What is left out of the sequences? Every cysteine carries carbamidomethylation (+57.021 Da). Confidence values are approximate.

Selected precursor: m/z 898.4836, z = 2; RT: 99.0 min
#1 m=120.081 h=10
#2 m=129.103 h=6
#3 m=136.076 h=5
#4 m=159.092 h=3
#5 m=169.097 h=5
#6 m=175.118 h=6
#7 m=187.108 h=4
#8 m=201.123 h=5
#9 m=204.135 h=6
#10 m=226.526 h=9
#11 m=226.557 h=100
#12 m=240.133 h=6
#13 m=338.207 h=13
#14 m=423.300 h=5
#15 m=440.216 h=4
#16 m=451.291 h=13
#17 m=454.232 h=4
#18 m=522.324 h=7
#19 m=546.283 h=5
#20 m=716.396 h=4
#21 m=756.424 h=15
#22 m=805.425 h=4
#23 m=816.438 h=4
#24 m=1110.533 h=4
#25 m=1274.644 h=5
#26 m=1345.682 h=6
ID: [Gln->pyro-Glu]-QIILAFQENPINDLGK (confidence 90%)
Modified residues: cyclisation to pyroglutamate on the N-terminus; Chemical formula: C82H130N20O25; Theoretical neutral mass: 1794.9516 Da; Precursor mass error: +0.6 ppm; Bond coverage: 6 of 15; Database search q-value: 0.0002; From protein: NAD-binding protein (FOMPIDRAFT_1032157, S8F5J6); Residues: 129-144; Residues the ladder does not order: Q1-I3, F6-N9, P10-I11, N12-L14, G15-K16
Fragment ions: 756.42 y_7; 451.29 b_4; 338.21 b_3; 120.08 imm F; 522.32 b_5; 204.14 y_2; 129.10 y_1-H2O; 1345.68 y_12; 1274.64 y_11; 423.30 a_4; 546.28 y_5; 1110.53 y_10-NH3; 440.22 internal-PIND; 187.11 y_2-NH3; 454.23 internal-ENPI

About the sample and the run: The sample was sourced from Fomitopsis pinicola. Digested with trypsin. Recorded on Orbitrap Exploris 480.